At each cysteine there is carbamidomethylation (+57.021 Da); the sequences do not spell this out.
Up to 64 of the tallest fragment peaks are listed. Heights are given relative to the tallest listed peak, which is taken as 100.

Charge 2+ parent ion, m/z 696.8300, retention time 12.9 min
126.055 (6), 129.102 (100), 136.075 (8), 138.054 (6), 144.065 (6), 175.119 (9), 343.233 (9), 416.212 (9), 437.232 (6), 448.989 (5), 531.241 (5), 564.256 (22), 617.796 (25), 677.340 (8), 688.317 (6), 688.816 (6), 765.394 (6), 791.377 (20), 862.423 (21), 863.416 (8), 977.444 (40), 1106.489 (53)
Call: SAKEDANICTQR
Confidence: 0.99
Mods: only the fixed ones | Formula: C54H93N19O22S | Backbone bonds with an ion: 8 of 11 | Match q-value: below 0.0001
Explained peaks: y9 at 1106.489, y8 at 977.444, y10++ at 617.796, y4 at 564.256, y7 at 862.423, y6 at 791.377, y1 at 175.119, b4 at 416.212, y5 at 677.340, precursor-NH3++ isotope at 688.816, precursor-NH3++ at 688.317, b5 at 531.241

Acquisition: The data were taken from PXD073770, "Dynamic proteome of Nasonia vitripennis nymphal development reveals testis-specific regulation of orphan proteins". Biological source: Nasonia vitripennis. Protease used: trypsin. Acquisition instrument: Q Exactive HF.